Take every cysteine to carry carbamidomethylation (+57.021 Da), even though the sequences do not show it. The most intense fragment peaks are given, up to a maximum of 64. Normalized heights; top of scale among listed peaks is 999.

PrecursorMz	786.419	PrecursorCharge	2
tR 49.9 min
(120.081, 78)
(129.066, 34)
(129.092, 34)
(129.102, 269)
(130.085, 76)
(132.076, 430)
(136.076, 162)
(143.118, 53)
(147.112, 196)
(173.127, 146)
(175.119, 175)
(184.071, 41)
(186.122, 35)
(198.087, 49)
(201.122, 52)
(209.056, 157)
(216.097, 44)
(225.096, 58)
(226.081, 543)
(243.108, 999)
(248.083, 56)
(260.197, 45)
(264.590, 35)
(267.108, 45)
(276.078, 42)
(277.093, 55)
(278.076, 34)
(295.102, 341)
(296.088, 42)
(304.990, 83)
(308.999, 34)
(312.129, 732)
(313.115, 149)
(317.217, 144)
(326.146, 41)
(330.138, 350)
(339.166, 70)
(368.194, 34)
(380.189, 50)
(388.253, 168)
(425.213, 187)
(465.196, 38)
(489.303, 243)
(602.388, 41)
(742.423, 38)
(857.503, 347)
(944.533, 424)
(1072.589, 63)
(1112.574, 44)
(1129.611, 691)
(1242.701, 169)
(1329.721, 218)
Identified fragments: y1 = 147.112; y2 = 260.197; y3 = 317.217; y4 = 388.253; y5 = 489.303; y6 = 602.388; y9 = 857.503; y10 = 944.533; y11 = 1072.589; y12 = 1129.611; y13 = 1242.701; y14 = 1329.721; b2 = 243.108; b3 = 330.138; y1-H2O = 129.102; y1-NH3 = 130.085; y12-NH3 = 1112.574; b2-H2O = 225.096; b2-NH3 = 226.081; b3-H2O = 312.129; b3-NH3 = 313.115; b4-H2O = 425.213; int AG = 129.066; int SL-CO = 173.127; int QS-H2O = 198.087; int SL = 201.122; int QS = 216.097
Suggested sequence: NQSLGQSAPSLTAGLK
Reliability: secure, 99%
Molecular formula: C66H114N20O24
Theoretical neutral mass: 1570.8315 Da
Backbone bonds with an ion: 12 of 15
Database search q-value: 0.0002
Taxon: Mus musculus
Residues whose order the peaks leave open: N1-Q2, A8-S10

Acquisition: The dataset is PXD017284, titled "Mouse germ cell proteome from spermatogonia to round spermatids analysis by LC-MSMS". The origin of the sample is Mus musculus. Recorded for this sample: material: male germ cells; fraction: fraction 4. The proteins had been digested by trypsin. Fragmentation: HCD; instrument: Q Exactive HF.